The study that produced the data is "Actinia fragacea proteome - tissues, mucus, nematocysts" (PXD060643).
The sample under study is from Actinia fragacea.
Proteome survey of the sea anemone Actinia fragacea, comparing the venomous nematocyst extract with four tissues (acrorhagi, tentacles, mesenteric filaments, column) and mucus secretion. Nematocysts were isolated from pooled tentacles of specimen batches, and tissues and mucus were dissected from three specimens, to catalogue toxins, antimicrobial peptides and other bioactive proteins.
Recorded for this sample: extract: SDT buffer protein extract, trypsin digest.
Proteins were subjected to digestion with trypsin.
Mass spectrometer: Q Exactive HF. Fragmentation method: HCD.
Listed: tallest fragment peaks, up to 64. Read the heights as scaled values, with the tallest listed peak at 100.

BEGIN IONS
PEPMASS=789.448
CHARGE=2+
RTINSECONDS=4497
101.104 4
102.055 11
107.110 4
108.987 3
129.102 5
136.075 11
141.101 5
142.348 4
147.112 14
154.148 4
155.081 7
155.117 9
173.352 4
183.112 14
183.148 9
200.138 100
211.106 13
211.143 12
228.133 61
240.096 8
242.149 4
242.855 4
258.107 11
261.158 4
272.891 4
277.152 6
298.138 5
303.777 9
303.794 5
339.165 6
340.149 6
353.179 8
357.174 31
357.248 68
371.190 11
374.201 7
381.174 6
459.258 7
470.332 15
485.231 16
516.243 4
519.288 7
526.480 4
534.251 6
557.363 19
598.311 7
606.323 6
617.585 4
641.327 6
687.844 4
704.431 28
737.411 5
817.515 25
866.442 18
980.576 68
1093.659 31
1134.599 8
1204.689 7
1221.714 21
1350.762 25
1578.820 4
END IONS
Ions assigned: imm. E at 102.055 | y1-H2O at 129.102 | imm. Y at 136.075 | y1 at 147.112 | LP-CO internal at 183.148 | a2 at 200.138 | b2-NH3 at 211.106 | LP internal at 211.143 | b2 at 228.133 | EQ-H2O internal at 240.096 | QI internal at 242.149 | EQ internal at 258.107 | LF internal at 261.158 | IY internal at 277.152 | b3-H2O at 339.165 | b3-NH3 at 340.149 | LEQ-H2O internal at 353.179 | b3 at 357.174 | y3 at 357.248 | LEQ internal at 371.190 | y4 at 470.332 | b4 at 485.231 | EQIY internal at 534.251 | y5 at 557.363 | b5 at 598.311 | y6 at 704.431 | y7 at 817.515 | y8 at 980.576 | y9 at 1093.659 | y10-NH3 at 1204.689 | y10 at 1221.714 | y11 at 1350.762
Sequence: NLEQIYLFSLPIK - 99%
Formula: C76H120N16O20
Theoretical neutral mass: 1576.8865 Da
Explained intensity: 79%
Backbone bonds with an ion: 10 of 12
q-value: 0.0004
Protein match: Small ribosomal subunit protein uS5 (LOC116291172, A0A6P8HCJ6)
Residues: 61-73
Observed mass: 1576.881 Da
Order not fixed by the main ion series: N1-L2, P11-I12